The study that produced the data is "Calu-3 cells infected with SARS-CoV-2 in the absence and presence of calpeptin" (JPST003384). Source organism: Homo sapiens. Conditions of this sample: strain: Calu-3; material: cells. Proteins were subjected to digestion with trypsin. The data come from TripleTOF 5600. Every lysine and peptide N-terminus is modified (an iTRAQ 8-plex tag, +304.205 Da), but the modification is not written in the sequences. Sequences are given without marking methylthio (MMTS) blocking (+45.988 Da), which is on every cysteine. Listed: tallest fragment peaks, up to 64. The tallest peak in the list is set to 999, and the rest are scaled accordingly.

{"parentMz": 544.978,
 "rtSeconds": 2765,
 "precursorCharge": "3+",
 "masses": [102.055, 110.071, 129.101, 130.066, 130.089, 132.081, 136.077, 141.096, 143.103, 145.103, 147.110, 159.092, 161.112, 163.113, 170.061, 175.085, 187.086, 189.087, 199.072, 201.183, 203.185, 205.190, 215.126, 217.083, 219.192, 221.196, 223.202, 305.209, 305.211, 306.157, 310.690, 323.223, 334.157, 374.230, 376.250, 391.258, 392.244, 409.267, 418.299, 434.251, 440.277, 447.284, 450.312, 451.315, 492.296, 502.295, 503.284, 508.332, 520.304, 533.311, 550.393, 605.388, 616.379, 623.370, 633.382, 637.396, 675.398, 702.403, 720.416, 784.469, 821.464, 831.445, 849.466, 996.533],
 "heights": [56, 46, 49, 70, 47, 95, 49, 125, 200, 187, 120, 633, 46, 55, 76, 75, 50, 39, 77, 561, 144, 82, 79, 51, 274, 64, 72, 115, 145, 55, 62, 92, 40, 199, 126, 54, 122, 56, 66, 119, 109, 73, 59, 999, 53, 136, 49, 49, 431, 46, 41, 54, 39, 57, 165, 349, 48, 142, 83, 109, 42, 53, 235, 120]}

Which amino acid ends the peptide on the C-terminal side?
The residue is lysine (K).

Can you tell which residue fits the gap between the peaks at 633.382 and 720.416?
They sit 87.034 apart, and that matches serine (S) (residue mass 87.032).

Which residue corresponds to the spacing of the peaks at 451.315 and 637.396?
For a gap of 186.081, the match is tryptophan (W), with residue mass 186.079.

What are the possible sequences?
SQLSEFWK - firm, 99%

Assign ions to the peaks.
102.055 (immonium E), 159.092 (immonium W), 189.087 (internal SE-CO), 199.072 (internal SE-H2O), 217.083 (internal SE), 305.211 (cleaved tag), 306.157 (internal FW-CO), 310.690 (y2-NH3²⁺), 334.157 (internal FW), 392.244 (b1), 451.315 (y1), 502.295 (b2-H2O), 503.284 (b2-NH3), 520.304 (b2), 605.388 (a3), 633.382 (b3), 637.396 (y2), 702.403 (b4-H2O), 720.416 (b4), 784.469 (y3), 821.464 (a5), 831.445 (b5-H2O), 849.466 (b5), 996.533 (b6)

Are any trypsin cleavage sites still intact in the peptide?
None present.

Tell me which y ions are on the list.
y1, y2 and y3.